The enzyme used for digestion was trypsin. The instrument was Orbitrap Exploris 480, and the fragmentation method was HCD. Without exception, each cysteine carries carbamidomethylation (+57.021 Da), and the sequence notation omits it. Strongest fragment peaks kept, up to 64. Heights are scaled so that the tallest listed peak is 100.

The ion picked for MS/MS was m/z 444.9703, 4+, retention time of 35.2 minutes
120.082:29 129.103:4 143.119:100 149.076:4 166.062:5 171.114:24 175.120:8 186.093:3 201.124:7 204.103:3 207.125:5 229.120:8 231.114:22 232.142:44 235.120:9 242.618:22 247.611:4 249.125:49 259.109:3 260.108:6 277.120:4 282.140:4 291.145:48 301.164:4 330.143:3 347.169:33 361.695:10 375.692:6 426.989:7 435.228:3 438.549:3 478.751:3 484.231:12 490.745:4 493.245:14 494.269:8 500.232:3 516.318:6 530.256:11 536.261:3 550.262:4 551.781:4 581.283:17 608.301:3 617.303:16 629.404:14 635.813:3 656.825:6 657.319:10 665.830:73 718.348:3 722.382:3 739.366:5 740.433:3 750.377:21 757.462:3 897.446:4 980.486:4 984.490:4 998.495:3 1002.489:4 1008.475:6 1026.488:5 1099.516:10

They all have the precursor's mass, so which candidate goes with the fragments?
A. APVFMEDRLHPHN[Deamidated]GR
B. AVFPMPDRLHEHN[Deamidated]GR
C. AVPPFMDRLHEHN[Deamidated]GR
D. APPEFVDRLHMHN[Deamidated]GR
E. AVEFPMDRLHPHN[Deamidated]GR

E, that is, AVEFPMDRLHPHN[Deamidated]GR. Tally of matched b and y ions: 10 for A, 7 for B, 7 for C, 5 for D and 16 for E.

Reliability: 99%
Assigned peaks:
m/z 120.082: imm F
m/z 143.119: a(2)
m/z 171.114: b(2)
m/z 175.120: y(1)
m/z 201.124: internal VE-CO
m/z 207.125: internal HP-CO
m/z 229.120: internal VE
m/z 232.142: y(2)
m/z 235.120: internal HP
m/z 242.618: y(4)++
m/z 249.125: internal EF-CO
m/z 259.109: internal EF-H2O
m/z 277.120: internal EF
m/z 291.145: y(5)++
m/z 330.143: y(3)-NH3
m/z 347.169: y(3)
m/z 484.231: y(4)
m/z 493.245: y(12)+++
m/z 494.269: y(8)++
m/z 500.232: internal PMDR
m/z 536.261: y(13)+++
m/z 551.781: y(9)++
m/z 581.283: y(5)
m/z 608.301: y(10)-H2O++
m/z 617.303: y(10)++
m/z 656.825: y(11)-H2O++
m/z 665.830: y(11)++
m/z 718.348: y(6)
m/z 739.366: y(12)++
m/z 750.377: internal PMDRLH